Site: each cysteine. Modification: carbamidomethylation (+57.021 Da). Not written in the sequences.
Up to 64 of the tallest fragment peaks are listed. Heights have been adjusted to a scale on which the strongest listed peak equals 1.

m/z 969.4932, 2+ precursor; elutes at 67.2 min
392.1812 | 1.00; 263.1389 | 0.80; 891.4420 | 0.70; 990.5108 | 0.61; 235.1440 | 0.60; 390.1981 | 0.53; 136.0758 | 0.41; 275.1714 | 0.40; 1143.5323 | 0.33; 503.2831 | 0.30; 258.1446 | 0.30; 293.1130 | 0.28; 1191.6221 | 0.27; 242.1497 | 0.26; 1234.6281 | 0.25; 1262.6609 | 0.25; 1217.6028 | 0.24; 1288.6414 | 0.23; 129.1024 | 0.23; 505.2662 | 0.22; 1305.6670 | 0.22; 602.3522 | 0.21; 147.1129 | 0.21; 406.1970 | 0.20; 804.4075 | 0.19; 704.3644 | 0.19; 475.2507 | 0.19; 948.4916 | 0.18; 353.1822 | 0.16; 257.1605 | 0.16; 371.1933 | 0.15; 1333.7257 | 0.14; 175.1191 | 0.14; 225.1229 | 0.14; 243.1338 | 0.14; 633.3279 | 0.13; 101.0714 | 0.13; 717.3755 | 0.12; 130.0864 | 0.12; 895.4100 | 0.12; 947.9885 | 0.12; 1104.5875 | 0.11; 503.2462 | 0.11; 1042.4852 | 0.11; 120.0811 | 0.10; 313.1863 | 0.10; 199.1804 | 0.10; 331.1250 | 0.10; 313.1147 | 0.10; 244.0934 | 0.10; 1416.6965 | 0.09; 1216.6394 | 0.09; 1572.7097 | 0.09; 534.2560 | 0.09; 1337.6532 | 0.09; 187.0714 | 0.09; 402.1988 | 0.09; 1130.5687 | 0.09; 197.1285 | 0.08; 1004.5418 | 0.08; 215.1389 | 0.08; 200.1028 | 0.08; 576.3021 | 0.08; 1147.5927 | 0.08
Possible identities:
#1 VYELQASR[+0.9840]VSSDVIDQK (0.99)
Error: -1.2 ppm
Share of listed intensity explained: 77%
Protein: Eukaryotic translation initiation factor 3 subunit L (EIF3L, Q9Y262)
Order not shown by the fragments: V1-Y2
Peaks accounted for:
- 147.1129: y1
- 275.1714: y2
- 390.1981: y3
- 503.2831: y4
- 602.3522: y5
- 717.3755: y6
- 804.4075: y7
- 891.4420: y8
- 990.5108: y9
- 1147.5927: y10
- 1234.6281: y11
- 1305.6670: y12
- 263.1389: b2
- 392.1812: b3
- 505.2662: b4
- 633.3279: b5
- 704.3644: b6
- 129.1024: y1-H2O
- 130.0864: y1-NH3
- 257.1605: y2-H2O
- 258.1446: y2-NH3
- 1130.5687: y10-NH3
- 1217.6028: y11-NH3
- 1288.6414: y12-NH3
- 1416.6965: y13-NH3
- 235.1440: a2
- 200.1028: int(QA)
- 215.1389: int(EL-CO)
- 225.1229: int(EL-H2O)
- 242.1497: int(LQ)
- 243.1338: int(EL)
- 244.0934: int(DQ)
- 293.1130: int(YE)
- 313.1863: int(LQA)
- 353.1822: int(ELQ-H2O)
- 371.1933: int(ELQ)
- 406.1970: int(YEL)
- 534.2560: int(YELQ)
- 101.0714: Imm-Q
- 136.0758: Imm-Y

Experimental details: This one is from Homo sapiens. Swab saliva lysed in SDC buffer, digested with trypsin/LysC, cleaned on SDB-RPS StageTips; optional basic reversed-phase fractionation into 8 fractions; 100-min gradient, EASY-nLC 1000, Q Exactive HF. Proteolysis: trypsin. Fragmented using HCD.